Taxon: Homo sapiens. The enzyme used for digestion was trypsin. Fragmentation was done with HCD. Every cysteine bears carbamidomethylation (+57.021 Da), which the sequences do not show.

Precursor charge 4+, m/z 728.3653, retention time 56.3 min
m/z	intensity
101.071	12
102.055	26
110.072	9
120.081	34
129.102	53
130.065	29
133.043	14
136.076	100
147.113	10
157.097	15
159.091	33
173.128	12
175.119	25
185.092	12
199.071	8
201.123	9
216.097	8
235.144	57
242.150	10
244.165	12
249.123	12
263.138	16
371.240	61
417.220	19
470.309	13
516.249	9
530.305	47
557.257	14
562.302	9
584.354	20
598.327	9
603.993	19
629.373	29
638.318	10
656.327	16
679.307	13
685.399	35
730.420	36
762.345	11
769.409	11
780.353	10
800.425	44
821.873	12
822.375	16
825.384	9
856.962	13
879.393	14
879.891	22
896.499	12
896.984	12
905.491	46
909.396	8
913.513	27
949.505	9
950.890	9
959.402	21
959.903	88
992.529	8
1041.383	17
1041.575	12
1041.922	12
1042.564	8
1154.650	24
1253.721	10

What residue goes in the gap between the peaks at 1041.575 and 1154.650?
gap=113.075; residue=leucine or isoleucine (L/I); residue mass=113.084

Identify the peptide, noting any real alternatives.
EFKEYTESSPSEDKVIQLDTNVPVR [0.99]

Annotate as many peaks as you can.
imm. Q: 101.071
a1: 102.055
imm. F: 120.081
imm. Y: 136.076
int. SP-CO: 157.097
y1: 175.119
int. SP: 185.092
int. TN: 216.097
int. IQ: 242.150
a2: 249.123
y3: 371.240
y4: 470.309
b4-H2O: 516.249
int. PSEDK: 557.257
y5: 584.354
y16+++: 603.993
int. PSEDKV: 656.327
b5-H2O: 679.307
y6: 685.399
b6-H2O: 780.353
y7: 800.425
y15++: 856.962
y16-NH3++: 896.984
y16++: 905.491
b7-H2O: 909.396
y8: 913.513
y18++: 992.529
y9: 1041.575
y10: 1154.650
y11: 1253.721

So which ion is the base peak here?
That's imm. Y at m/z 136.076, in other words the immonium ion of tyrosine.

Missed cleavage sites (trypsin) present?
2 in total, after K3 and K14.

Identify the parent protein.
Intermembrane lipid transfer protein VPS13A (VPS13A, Q96RL7), residues 2580 to 2604.

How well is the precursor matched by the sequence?
The calculated m/z comes out at 728.3646, for an error of +0.9 ppm.